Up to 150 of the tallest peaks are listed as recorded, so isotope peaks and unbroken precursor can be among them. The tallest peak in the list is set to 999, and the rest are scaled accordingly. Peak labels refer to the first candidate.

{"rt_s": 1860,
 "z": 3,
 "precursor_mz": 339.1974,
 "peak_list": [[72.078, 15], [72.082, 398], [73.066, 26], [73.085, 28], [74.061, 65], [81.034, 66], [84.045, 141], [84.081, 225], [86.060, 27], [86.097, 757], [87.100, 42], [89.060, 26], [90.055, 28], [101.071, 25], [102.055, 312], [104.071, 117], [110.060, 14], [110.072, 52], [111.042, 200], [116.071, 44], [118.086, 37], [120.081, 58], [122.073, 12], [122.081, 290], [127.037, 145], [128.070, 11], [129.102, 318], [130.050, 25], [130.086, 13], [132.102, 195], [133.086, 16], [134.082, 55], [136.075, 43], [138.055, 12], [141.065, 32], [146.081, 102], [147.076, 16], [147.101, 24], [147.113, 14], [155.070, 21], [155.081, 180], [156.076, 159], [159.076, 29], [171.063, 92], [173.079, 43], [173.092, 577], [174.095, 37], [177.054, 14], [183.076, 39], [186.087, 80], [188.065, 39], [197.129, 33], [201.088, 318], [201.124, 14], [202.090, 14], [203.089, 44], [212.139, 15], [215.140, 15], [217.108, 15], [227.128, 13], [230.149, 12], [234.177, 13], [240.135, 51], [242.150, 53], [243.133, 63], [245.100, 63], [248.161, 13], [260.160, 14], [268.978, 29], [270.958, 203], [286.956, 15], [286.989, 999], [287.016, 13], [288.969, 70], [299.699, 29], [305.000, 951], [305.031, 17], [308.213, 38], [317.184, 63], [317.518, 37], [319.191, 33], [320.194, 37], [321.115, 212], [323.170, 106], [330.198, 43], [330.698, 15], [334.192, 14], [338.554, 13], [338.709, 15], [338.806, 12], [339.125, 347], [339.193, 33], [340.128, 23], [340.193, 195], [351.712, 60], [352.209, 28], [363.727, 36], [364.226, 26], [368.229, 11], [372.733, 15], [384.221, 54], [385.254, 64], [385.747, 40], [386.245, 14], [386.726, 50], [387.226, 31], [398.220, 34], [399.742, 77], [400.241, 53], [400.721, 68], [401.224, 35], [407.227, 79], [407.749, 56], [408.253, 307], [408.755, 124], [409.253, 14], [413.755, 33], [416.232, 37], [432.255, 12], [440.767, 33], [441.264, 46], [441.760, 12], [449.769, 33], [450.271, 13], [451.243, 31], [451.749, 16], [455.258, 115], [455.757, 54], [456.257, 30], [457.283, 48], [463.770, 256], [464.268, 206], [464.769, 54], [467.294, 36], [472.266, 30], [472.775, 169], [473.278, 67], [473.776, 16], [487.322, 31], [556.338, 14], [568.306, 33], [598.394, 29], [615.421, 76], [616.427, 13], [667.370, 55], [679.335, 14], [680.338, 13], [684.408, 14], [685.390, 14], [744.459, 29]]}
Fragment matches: {"72.082": "imm V", "73.085": "imm V isotope", "84.045": "imm E-H2O", "84.081": "imm K-NH3", "86.097": "imm L/I", "87.100": "imm L/I isotope", "101.071": "imm Q", "102.055": "imm E", "132.102": "y1", "173.092": "a2", "174.095": "a2 isotope", "183.076": "b2-H2O", "201.088": "b2", "202.090": "b2 isotope", "242.150": "y2-H2O", "243.133": "y2-NH3", "260.160": "y2", "299.699": "y5-NH3^2", "308.213": "y5^2", "363.727": "y6-H2O^2", "364.226": "y6-H2O^2 isotope", "372.733": "y6^2", "399.742": "y7-NH3^2", "400.241": "y7-NH3^2 isotope", "408.253": "y7^2", "408.755": "y7^2 isotope", "409.253": "y7^2 2nd isotope", "463.770": "y8-H2O^2", "464.268": "y8-H2O^2 isotope", "464.769": "y8-H2O^2 2nd isotope", "472.775": "y8^2", "473.278": "y8^2 isotope", "473.776": "y8^2 2nd isotope", "487.322": "y4", "598.394": "y5-NH3", "615.421": "y5", "616.427": "y5 isotope", "744.459": "y6"}
Call: AEAEKKVQL
Reliability: 99%
Could also be: -
PTMs: none
Molecular formula: C44H78N12O15
Bond coverage: 7 of 8
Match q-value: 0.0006
From protein: TATA element modulatory factor (TMF1, P82094)
Protein positions: 508-516
Observed mass: 1014.570 Da
Order not shown by the fragments: K6-V7

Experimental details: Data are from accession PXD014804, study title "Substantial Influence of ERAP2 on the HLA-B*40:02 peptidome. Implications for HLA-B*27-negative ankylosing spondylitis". Species: Homo sapiens. Recorded for this sample: strain: HMy2.C1R transfected with HLA-B*40:02; material: B lymphoblastoid cells; extract: HLA class I-bound peptides (W6/32 immunoaffinity, acid elution). Peptides analyzed as is, no protease digest. Note that the data were acquired on Q Exactive with HCD fragmentation.